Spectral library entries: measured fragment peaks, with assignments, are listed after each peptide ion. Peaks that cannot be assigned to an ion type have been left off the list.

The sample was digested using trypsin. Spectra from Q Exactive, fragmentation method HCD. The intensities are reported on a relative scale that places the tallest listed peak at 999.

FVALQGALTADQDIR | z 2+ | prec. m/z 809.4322
101.072 110 immonium Q
120.081 315 immonium F
157.134 111 internal-AL-28
175.119 172 y1
185.129 108 internal-AL
219.150 395 a2
242.150 98 internal-LQ
244.093 66 internal-DQ
247.144 501 b2
288.204 358 y2
313.187 103 internal-ALQ
318.182 754 b3
403.271 78 a4
431.267 85 b4
531.287 151 y4
585.299 72 y11-18^2
646.313 93 y5
717.354 203 y6
818.402 400 y7
931.488 350 y8
1002.518 199 y9
1059.545 999 y10
1170.583 230 y11-17
1187.602 498 y11
1300.683 153 y12
1371.729 185 y13
Confidence: 99%

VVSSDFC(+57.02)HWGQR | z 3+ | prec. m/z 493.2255
110.072 613 immonium H
120.081 324 immonium F
171.150 999 a2
175.119 311 y1
199.144 195 b2
290.099 193 internal-SSD
303.178 114 y2
360.200 319 y3
495.722 179 y7^2
546.280 414 y4
553.238 110 y8^2
596.753 178 y9^2
640.268 720 y10^2
683.339 372 y5
843.365 282 y6
990.436 119 y7
Confidence: 99%